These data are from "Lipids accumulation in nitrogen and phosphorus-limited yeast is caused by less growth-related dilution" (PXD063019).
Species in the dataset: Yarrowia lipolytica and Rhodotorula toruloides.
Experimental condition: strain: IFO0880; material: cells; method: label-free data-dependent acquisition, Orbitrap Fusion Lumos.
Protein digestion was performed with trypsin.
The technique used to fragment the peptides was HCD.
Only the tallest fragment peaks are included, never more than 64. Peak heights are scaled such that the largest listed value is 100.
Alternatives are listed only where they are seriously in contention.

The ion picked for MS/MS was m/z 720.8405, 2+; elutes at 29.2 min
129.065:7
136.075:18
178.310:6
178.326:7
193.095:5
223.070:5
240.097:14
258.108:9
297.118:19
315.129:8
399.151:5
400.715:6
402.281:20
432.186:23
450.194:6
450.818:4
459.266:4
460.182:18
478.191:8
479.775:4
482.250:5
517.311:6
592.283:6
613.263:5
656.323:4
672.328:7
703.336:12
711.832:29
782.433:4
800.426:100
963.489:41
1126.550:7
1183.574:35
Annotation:
402.281: y3
517.311: y4
800.426: y7
400.715: y7^2+
963.489: y8
482.250: y8^2+
1126.550: y9
1183.574: y10
592.283: y10^2+
656.323: y11^2+
258.108: b2
315.129: b3
478.191: b4
240.097: b2-18
297.118: b3-18
460.182: b4-18
450.194: a4
711.832: precursor-18^2+
399.151: int. PADD
136.075: imm. Y
Proposed peptide: EQGYYPADDVRK, high, 99%
Precursor error: -1.2 ppm; Backbone bonds with an ion: 7 of 11; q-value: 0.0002